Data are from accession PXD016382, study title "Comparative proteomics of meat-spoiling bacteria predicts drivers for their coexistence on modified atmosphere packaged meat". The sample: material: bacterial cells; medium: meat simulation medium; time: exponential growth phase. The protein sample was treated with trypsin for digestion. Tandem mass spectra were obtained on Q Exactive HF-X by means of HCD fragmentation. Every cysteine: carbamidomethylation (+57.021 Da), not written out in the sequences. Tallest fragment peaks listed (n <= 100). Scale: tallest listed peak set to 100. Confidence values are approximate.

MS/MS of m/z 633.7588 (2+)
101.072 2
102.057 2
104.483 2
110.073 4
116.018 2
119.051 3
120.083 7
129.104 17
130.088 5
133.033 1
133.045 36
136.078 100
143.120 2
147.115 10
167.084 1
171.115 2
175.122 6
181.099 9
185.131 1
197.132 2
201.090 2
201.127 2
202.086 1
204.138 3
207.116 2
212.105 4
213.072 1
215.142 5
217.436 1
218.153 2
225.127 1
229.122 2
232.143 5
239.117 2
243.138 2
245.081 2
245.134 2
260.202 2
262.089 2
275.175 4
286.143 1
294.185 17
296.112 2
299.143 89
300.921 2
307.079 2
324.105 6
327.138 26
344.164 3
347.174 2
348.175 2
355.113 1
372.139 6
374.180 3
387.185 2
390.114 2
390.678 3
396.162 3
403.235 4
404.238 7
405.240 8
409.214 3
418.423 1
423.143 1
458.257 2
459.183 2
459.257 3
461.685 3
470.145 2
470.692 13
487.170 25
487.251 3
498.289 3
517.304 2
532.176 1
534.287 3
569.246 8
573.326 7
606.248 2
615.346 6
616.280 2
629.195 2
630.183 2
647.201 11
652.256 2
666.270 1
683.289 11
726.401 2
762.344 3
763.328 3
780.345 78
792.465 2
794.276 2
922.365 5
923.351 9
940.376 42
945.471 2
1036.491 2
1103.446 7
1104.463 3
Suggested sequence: YYCPNCDFK
Reliability: 99%
Mods: only the fixed ones
Molecular formula: C56H75N13O17S2
Calculated monoisotopic mass: 1265.4845 Da
Explained intensity: 73%
Measured neutral mass: 1265.503 Da
Ions assigned: 120.083 is immonium F, 129.104 is y1-H2O, 130.088 is y1-NH3, 133.045 is immonium C(cam), 136.078 is immonium Y, 147.115 is y1, 212.105 is PN internal, 294.185 is y2, 296.112 is YC-CO internal, 299.143 is a2, 324.105 is YC internal, 327.138 is b2, 372.139 is CPN internal, 390.114 is NCD internal, 390.678 is y6++, 409.214 is y3, 461.685 is y7-H2O++, 470.692 is y7++, 487.170 is b3, 569.246 is y4, 666.270 is y5-NH3, 683.289 is y5, 780.345 is y6, 922.365 is y7-H2O, 923.351 is y7-NH3, 940.376 is y7, 1103.446 is y8